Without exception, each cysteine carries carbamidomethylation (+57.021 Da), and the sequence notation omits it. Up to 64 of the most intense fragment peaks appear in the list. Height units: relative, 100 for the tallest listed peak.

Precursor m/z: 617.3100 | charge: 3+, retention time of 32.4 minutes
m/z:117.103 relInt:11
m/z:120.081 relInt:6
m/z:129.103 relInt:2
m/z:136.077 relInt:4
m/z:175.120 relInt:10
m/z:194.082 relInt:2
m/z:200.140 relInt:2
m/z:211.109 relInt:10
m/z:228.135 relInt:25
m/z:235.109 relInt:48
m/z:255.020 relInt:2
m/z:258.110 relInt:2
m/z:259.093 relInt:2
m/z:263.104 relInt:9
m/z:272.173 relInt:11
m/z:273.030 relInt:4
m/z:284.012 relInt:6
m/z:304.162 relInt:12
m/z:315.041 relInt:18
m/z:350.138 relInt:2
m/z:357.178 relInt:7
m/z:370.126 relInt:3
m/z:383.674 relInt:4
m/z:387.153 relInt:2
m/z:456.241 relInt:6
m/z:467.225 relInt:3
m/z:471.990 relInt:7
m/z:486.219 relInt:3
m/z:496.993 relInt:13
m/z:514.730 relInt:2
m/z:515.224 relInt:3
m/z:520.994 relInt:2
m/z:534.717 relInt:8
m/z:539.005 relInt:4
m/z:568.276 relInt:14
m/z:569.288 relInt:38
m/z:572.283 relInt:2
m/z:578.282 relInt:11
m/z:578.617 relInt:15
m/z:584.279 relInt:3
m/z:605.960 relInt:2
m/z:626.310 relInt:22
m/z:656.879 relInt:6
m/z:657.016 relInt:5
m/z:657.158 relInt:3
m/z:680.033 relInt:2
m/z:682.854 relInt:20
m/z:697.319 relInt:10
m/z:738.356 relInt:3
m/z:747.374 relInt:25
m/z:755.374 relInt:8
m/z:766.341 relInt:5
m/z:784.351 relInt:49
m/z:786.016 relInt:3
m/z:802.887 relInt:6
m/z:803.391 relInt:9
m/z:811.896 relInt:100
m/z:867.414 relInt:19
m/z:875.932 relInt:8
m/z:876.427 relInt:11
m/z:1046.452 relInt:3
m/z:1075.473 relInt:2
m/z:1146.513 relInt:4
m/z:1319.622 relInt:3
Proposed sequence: VQEELNPERPPGAEER
Posterior probability: 0.99
Close rivals: -
Modifications: none
Elemental formula: C77H124N24O29
Theoretical neutral mass: 1848.8966 Da
Precursor error: +6.2 ppm
Bonds covered: 10 of 15
Source protein: Protein HEXIM1 (HEXIM1, O94992)
Protein positions: 24-39
Precursor neutral mass: 1848.908 Da
Residues the ladder does not order: P7-E8, P10-E14
Identified fragments:
175.12 → y1
304.16 → y2
755.37 → y7
456.24 → y8++
569.29 → y10++
626.31 → y11++
682.85 → y12++
747.37 → y13++
811.90 → y14++
875.93 → y15++
228.14 → b2
357.18 → b3
486.22 → b4
738.36 → y7-NH3
802.89 → y14-H2O++
803.39 → y14-NH3++
867.41 → y15-NH3++
211.11 → b2-NH3
200.14 → a2
258.11 → internal QE
259.09 → internal EE
387.15 → internal QEE
876.43 → y15++ 13C

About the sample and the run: Sampled organism(s): Homo sapiens. The data were collected using HCD fragmentation.